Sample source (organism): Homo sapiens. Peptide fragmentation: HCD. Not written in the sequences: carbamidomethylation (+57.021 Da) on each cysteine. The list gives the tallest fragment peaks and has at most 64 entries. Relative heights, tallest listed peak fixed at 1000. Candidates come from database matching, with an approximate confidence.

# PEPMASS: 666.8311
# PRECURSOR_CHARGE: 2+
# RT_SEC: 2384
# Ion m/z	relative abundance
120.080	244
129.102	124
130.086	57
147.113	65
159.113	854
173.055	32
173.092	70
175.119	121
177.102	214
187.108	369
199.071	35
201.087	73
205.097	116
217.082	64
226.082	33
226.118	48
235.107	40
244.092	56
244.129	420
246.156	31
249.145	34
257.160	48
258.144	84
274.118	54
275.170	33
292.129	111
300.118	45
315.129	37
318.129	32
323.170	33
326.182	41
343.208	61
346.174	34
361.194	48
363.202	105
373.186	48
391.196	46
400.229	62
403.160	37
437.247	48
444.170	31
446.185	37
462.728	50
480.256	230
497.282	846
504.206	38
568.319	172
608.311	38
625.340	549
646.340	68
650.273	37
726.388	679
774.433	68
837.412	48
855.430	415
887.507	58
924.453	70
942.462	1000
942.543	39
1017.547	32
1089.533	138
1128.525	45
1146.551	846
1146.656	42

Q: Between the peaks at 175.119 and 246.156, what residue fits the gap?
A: It works out to 71.037, which fits alanine (A) (residue mass 71.037).

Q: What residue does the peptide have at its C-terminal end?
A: R = arginine.

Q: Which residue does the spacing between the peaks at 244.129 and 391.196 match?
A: A gap of 147.067 fits phenylalanine (F), residue mass 147.068.

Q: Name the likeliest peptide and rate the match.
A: SVGFSETGAPGPAR, probability 0.99

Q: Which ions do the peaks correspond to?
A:
120.080	Imm-F
159.113	a2
175.119	y1
177.102	internal GF-CO
187.108	b2
199.071	internal SE-H2O
205.097	internal GF
217.082	internal SE
226.118	b3-H2O
235.107	internal FS
244.129	b3
246.156	y2
274.118	internal GFS-H2O
292.129	internal GFS
300.118	internal SET-H2O
318.129	internal SET
323.170	internal APGP
326.182	y3-NH3
343.208	y3
363.202	a4
373.186	b4-H2O
391.196	b4
400.229	y4
462.728	y10-H2O(2+)
480.256	y5-NH3
497.282	y5
568.319	y6
608.311	y7-NH3
625.340	y7
726.388	y8
837.412	y9-H2O
855.430	y9
924.453	y10-H2O
942.462	y10
1089.533	y11
1146.551	y12

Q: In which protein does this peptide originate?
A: Periaxin (PRX, Q9BXM0), residues 1439 to 1452.

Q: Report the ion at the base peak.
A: mz=942.462; ion=y10; description=the last 10 residues (SETGAPGPAR), charge 1+

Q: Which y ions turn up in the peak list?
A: y1, y2, y3, y4, y5, y6, y7, y8, y9, y10, y11 and y12.